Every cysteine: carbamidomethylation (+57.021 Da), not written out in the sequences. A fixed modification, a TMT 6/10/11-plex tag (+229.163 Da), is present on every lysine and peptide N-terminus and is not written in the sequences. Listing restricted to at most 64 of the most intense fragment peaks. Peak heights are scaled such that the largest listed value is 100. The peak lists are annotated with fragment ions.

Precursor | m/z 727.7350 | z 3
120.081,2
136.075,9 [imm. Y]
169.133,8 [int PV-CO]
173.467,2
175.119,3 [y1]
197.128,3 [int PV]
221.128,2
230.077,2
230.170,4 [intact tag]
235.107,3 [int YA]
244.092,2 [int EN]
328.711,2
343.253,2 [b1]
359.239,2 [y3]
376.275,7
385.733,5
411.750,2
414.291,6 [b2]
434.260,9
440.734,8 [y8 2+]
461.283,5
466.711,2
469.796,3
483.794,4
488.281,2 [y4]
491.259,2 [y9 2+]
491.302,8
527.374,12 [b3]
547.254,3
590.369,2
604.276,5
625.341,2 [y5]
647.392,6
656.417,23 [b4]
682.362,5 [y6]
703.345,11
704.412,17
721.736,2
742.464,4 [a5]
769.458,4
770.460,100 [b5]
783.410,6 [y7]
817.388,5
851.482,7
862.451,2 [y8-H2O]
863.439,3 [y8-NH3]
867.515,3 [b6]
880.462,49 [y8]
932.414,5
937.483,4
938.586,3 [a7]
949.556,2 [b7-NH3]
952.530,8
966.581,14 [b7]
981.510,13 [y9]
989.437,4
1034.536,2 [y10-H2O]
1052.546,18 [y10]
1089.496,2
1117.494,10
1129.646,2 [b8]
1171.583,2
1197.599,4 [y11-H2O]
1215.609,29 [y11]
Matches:
* LALENPVYATPTGHELAR (prob. 99%)
Modifications: only the fixed ones
Molecular formula: C95[13C]4H158N25[15N]O29
Calculated monoisotopic mass: 2180.1793 Da
Backbone bonds with an ion: 16 of 17
Protein: Actin-related protein 2/3 complex subunit 5 (CTHT_0005540, G0RY60)
Protein positions: 72-89
Organism: Chaetomium thermophilum
Observed mass: 2180.183 Da
Order taken from the database: L16-A17
Further peaks fit a co-eluting peptide: DSDGVNDGQITFGGVDK, charge 3, m/z 728.04; its peaks: y1 376.275, y2 491.302, b3 547.254, y3 590.369, b4 604.276, y4 647.392, b5 703.345, y5 704.412, b6 817.388, y6 851.482, b7 932.414, y7 952.530, b8 989.437, b9 1117.494

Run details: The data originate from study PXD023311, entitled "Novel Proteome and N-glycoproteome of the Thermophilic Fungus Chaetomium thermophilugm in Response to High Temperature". This sample is of Thermochaetoides thermophila origin. Conditions of this sample: strain: CGMCC 3.17990; material: mycelium; medium: CCM medium; time: 3 days growth; temperature: 30, 50 and 55 °C mixed in one TMT set; fraction: 5. enzyme=trypsin. Instrument: Q Exactive Plus, HCD.